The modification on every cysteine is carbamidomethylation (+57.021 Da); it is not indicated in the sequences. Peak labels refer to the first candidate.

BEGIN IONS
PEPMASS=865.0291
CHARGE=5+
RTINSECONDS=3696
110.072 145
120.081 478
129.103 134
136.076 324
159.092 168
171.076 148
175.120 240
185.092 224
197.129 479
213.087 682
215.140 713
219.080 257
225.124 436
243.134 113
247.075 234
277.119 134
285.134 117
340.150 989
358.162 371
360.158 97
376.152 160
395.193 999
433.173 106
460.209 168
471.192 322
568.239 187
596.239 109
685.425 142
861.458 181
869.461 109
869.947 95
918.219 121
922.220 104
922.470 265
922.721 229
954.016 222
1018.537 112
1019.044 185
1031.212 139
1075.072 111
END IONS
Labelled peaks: 175.120 y1+ +R, 861.458 y13++, 954.016 y15++ +GK, 1018.537 y16++ +E, 1075.072 y17++ +L, 243.134 b2+ +EL, 358.162 b3+ +D, 225.124 b2-H2O+, 340.150 b3-H2O+, 471.192 b4-H2O+, 215.140 a2+, 185.092 internal PD-CO, 213.087 internal PD, 219.080 internal DM-CO, 247.075 internal DM, 285.134 internal FH, 360.158 internal LDM, 376.152 internal PDY, 433.173 internal PDYG, 596.239 internal PDYGY, 110.072 imm(H), 120.081 imm(F), 136.076 imm(Y), 159.092 imm(W), 1019.044 y16++ M+1
Interpretation: ELDMFPDYGYGWFHTSLILEGKNYLQWLTERLTER [0.60] or another sequence or form [0.40]
Neutral mass: 4320.109 Da

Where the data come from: Taxonomy: Homo sapiens. The peptides result from digestion with trypsin. Tandem mass spectra were obtained by HCD.